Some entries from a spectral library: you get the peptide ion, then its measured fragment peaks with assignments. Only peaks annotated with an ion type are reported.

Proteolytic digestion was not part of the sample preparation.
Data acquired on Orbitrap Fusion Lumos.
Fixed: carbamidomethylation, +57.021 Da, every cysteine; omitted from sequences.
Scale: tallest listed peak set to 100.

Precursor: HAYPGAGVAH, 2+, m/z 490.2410
110.071; 63 [imm H]
138.066; 2 [y1-18]
156.076; 72 [y1]
181.108; 35 [a2]
209.103; 95 [b2]
226.118; 4 [internal PGA]
227.113; 39 [y2]
283.139; 8 [internal PGAG]
326.181; 5 [y3]
354.155; 63 [b3-18]
372.165; 46 [b3]
382.207; 20 [internal PGAGV]
383.203; 5 [y4]
453.244; 29 [internal PGAGVA]
511.261; 16 [y6]
526.240; 2 [b5]
569.281; 2 [a6]
597.276; 6 [b6]
608.314; 100 [y7]
626.302; 2 [a7]
636.287; 2 [b7-18]
654.298; 28 [b7]
725.372; 14 [a8]
735.358; 3 [b8-18]
753.366; 34 [b8]
771.377; 58 [y8]
796.408; 13 [a9]
806.393; 4 [b9-18]
824.403; 36 [b9]
842.413; 28 [y9]
979.472; 79 [precursor]
Conf.: 99%

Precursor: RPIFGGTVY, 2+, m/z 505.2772
120.081; 2 [imm F]
136.076; 19 [imm Y]
182.081; 44 [y1]
254.160; 1 [b2]
281.149; 6 [y2]
367.244; 5 [b3]
486.318; 1 [a4]
514.312; 6 [b4]
571.334; 5 [b5]
600.364; 2 [a6]
625.297; 1 [y6-18]
628.355; 16 [b6]
701.408; 24 [a7]
711.392; 64 [b7-18]
729.403; 100 [b7]
800.476; 79 [a8]
810.461; 5 [b8-18]
828.471; 71 [b8]
Conf.: 99%

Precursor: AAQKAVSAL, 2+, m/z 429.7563
101.071; 12 [imm Q]
115.086; 35 [a2]
131.081; 13 [internal SA-28]
132.102; 100 [y1]
143.081; 26 [b2]
159.076; 18 [internal SA]
171.112; 5 [internal AV]
200.102; 6 [internal AQ]
203.138; 34 [y2]
257.160; 7 [internal QK]
271.139; 14 [b3]
290.171; 6 [y3]
299.207; 5 [internal KAV]
329.179; 5 [internal AVSA]
386.238; 8 [internal KAVS]
399.234; 16 [b4]
452.260; 13 [b5-18]
470.271; 34 [b5]
541.348; 14 [a6]
569.339; 31 [b6]
588.370; 25 [y6]
638.359; 29 [b7-18]
656.371; 38 [b7]
698.418; 7 [y7-18]
699.405; 16 [y7-17]
709.401; 9 [b8-18]
716.430; 15 [y7]
727.408; 25 [b8]
Conf.: 99%

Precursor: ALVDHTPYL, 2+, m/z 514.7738
110.071; 4 [imm H]
132.102; 24 [y1]
136.076; 11 [imm Y]
157.133; 100 [a2]
185.128; 57 [b2]
295.164; 7 [y2]
352.160; 5 [internal VDH]
354.140; 6 [internal DHT]
392.217; 7 [y3]
453.208; 29 [internal VDHT]
493.265; 5 [y4]
536.281; 5 [b5]
619.318; 5 [b6-18]
637.329; 29 [b6]
706.386; 6 [a7]
727.337; 4 [y6-18]
734.380; 4 [b7]
745.352; 6 [y6]
826.401; 20 [y7-18]
869.447; 20 [a8]
879.433; 8 [b8-18]
897.436; 26 [b8]
957.502; 4 [y8]
Conf.: 99%

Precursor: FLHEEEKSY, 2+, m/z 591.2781
110.071; 10 [imm H]
120.081; 10 [imm F]
136.075; 6 [imm Y]
182.081; 11 [y1]
233.164; 16 [a2]
239.113; 1 [internal HE-28]
240.133; 4 [internal EK-18]
251.102; 4 [y2-18]
251.149; 2 [internal LH]
258.144; 1 [internal EK]
261.159; 3 [b2]
267.108; 5 [internal HE]
269.112; 16 [y2]
378.139; 1 [internal HEE-18]
380.210; 2 [b3-18]
396.150; 3 [internal HEE]
397.206; 3 [y3]
398.217; 16 [b3]
474.217; 1 [internal EEKS]
509.237; 1 [internal LHEE]
516.229; 1 [internal EEEK]
525.192; 8 [internal HEEE]
526.249; 2 [y4]
527.259; 7 [b4]
637.280; 1 [y5-18]
655.291; 4 [y5]
656.301; 9 [b5]
757.350; 1 [a6]
766.315; 4 [y6-18]
784.333; 11 [y6]
785.344; 20 [b6]
895.426; 2 [b7-18]
903.381; 10 [y7-18]
913.438; 14 [b7]
921.392; 100 [y7]
972.476; 3 [a8]
982.460; 5 [b8-18]
1000.470; 17 [b8]
1034.477; 13 [y8]
1181.543; 48 [precursor]
Conf.: 99%